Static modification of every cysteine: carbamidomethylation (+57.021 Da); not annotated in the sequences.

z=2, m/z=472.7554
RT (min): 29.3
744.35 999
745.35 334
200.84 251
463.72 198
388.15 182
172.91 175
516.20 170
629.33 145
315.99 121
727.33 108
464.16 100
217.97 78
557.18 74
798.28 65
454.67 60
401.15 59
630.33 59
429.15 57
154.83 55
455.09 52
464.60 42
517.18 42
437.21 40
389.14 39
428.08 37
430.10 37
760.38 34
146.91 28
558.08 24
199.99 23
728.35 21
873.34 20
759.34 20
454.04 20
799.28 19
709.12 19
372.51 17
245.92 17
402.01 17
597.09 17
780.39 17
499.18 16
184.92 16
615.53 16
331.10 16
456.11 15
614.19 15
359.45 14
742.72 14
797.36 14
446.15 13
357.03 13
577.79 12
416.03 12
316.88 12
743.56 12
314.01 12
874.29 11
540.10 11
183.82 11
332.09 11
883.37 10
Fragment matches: 744.35 -> y7, 745.35 -> y7 13C, 463.72 -> prec-H2O 2+, 388.15 -> y4, 172.91 -> a2, 516.20 -> y5, 629.33 -> y6, 315.99 -> b3, 727.33 -> b7 or y7-NH3, 217.97 -> y2, 557.18 -> b5, 798.28 -> b8, 401.15 -> a4, 630.33 -> y6 13C, 429.15 -> b4, 517.18 -> y5 13C, 437.21 -> y8 2+, 389.14 -> y4 13C, 146.91 -> y1, 558.08 -> b5 13C, 199.99 -> y2-H2O, 799.28 -> b8 13C
Proposed sequence: AEDLQGLAK (confidence 99%)
Formula: C40H69N11O15 | Error: -1.3 ppm | Explained intensity: 73% | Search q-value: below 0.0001 | Residues the ladder does not order: G6-L7

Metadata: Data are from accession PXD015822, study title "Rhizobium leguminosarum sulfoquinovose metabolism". The sample was taken from Rhizobium cf. leguminosarum. Recorded for this sample: material: whole cell lysate; treatment: sulfoquinovose. Proteolytic enzyme: trypsin. Mass spectrometer LTQ Orbitrap Elite, fragmentation CID. Low-resolution MS/MS; allow 0.5 m/z on fragment masses.